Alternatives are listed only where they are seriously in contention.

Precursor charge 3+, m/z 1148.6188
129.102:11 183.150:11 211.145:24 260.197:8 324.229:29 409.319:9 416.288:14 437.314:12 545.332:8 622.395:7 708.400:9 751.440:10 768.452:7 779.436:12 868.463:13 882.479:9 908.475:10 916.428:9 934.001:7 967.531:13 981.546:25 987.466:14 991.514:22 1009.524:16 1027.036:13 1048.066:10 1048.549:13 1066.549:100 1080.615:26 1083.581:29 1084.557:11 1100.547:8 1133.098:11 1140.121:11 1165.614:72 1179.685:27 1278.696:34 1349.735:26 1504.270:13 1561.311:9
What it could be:
1) IPLLGQEMVVVKLDTDDDLAIVGTEAYEGVIK [0.95]
Monoisotopic mass: 3442.8157 Da
Share of listed intensity explained: 84%
Backbone bonds with an ion: 23 of 31
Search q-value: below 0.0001
Protein: S-layer protein (slp, Q6M088)
Residues: 251-282
Measured neutral mass: 3442.835 Da
Order taken from the database: I1-P2, G5-Q6, K12-D14, T15-D17, G29-V30, I31-K32
What each peak is: y1-H2O = 129.102 | a2 = 183.150 | b2 = 211.145 | y2 = 260.197 | b3 = 324.229 | a4 = 409.319 | y4 = 416.288 | b4 = 437.314 | y5 = 545.332 | b6 = 622.395 | y6 = 708.400 | b7 = 751.440 | b14++ = 768.452 | y7 = 779.436 | b8 = 882.479 | y8 = 908.475 | b17++ = 934.001 | b9 = 981.546 | b18++ = 991.514 | y9 = 1009.524 | b19++ = 1048.066 | y10 = 1066.549 | b10 = 1080.615 | b20++ = 1083.581 | b21++ = 1140.121 | y11 = 1165.614 | b11 = 1179.685 | y12 = 1278.696 | y13 = 1349.735 | y28++ = 1504.270

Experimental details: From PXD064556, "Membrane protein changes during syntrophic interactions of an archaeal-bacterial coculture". Organisms in this study: Nitratidesulfovibrio vulgaris str. Hildenborough and Methanococcus maripaludis S2. Conditions of this sample: treatment: monoculture; material: whole cells; medium: CCMA medium, anaerobic, 37 °C; time: stationary phase. Proteins were cut into peptides with trypsin. Tandem mass spectra were obtained on Orbitrap Exploris 480 by means of HCD fragmentation.